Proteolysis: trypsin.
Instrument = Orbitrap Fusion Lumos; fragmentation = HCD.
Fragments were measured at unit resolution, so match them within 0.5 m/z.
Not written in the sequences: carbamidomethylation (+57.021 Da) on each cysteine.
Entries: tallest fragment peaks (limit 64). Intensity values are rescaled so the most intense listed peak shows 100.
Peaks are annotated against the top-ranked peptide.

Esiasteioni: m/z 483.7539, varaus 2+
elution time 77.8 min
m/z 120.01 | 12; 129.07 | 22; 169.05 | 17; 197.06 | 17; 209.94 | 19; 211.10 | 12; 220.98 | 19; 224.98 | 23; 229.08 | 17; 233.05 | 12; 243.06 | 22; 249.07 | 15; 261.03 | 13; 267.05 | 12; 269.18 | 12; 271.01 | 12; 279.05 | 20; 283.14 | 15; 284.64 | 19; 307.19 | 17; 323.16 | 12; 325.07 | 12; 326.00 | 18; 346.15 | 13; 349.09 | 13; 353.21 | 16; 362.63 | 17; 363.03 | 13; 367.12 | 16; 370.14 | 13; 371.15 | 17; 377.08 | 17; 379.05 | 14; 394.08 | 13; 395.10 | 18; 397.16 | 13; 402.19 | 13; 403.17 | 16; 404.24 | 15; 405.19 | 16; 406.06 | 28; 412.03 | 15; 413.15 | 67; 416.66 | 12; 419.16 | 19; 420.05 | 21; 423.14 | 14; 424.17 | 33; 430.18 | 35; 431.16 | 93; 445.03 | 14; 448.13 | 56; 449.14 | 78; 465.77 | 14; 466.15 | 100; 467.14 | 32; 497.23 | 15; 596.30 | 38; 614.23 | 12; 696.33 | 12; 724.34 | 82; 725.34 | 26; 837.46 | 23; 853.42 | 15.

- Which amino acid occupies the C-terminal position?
  K = lysine.

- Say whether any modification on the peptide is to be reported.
  Yes, the peptide bears cyclisation to pyroglutamate on the N-terminus.

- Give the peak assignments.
  371.15	y3
614.23	y6
224.98	b2
353.21	b3
424.17	b4
596.30	b6
129.07	y1-H2O
197.06	a2
325.07	a3

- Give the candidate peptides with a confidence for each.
  [Gln->pyro-Glu]-QLQATASHK, 0.90